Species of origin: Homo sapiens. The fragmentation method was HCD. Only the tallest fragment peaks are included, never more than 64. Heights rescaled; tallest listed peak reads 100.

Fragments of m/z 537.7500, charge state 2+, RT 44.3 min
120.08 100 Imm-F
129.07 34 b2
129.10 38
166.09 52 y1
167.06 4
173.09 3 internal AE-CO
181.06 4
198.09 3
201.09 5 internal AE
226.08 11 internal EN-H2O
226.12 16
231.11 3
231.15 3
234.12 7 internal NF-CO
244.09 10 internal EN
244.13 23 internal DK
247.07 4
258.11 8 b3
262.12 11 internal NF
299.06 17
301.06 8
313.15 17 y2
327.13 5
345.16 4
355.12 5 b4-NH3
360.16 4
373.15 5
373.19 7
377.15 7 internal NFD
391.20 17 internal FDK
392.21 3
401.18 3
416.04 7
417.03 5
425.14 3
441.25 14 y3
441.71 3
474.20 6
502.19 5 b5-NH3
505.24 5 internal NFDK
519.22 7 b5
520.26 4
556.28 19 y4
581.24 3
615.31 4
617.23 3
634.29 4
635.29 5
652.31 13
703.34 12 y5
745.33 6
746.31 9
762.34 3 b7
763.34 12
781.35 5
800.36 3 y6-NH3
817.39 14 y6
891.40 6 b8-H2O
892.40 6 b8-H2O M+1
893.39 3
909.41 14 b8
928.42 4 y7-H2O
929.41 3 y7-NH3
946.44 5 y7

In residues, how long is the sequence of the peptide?
A total of 9 residues.

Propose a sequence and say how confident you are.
{"GAENFDKFF": "firm, 99%"}

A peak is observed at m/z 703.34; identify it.
The peak at m/z 703.34 is assigned to y5, which represents the last 5 residues (FDKFF), charge 1+.